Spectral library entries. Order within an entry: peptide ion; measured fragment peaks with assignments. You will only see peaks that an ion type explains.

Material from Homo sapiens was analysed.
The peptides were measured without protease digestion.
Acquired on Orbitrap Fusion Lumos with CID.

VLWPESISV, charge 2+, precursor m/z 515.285
159.091 18 W immonium
205.118 145 y2
213.160 22 b2
318.201 30 y3
399.238 573 b3
405.234 85 y4
625.333 131 b5
631.329 999 y6
712.365 112 b6
825.451 337 b7
912.485 176 b8
Confidence: confident

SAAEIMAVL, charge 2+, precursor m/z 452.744
132.102 56 y1
231.170 77 y2
302.207 143 y3
359.155 171 b4
433.247 268 y4
472.239 215 b5
546.331 215 y5
603.279 402 b6
674.316 211 b7
755.374 67 b8-H2O
773.384 999 b8
Confidence: confident

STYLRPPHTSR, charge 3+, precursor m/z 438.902
136.075 48 Y immonium
161.092 37 a2
175.119 13 y1
189.087 72 b2
334.138 64 b3-H2O
347.684 21 y6²⁺
363.198 12 y3
376.208 86 y9³⁺
409.891 32 y10³⁺
425.734 68 y7²⁺
482.277 261 y8²⁺
554.803 36 y9-H2O²⁺
555.304 40 y9-H2O²⁺ iso1
563.808 999 y9²⁺
694.362 11 y6
Confidence: confident

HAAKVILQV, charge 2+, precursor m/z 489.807
181.108 77 a2
209.103 563 b2
228.134 434 y2-H2O
229.118 278 y2-NH3
242.150 229 int LQ
246.144 159 y2
262.129 144 b3-H2O
280.140 70 b3
342.202 60 y3-NH3
359.228 132 y3
367.238 106 b7²⁺
408.234 69 b4
422.263 392 b8-H2O²⁺
422.755 433 b8-NH3²⁺
431.268 716 b8²⁺
507.303 117 b5
620.387 616 b6
699.476 178 y6
715.461 73 b7-H2O
733.472 999 b7
753.489 61 y7-NH3
770.513 949 y7
824.523 55 y8-NH3
841.550 476 y8
Confidence: confident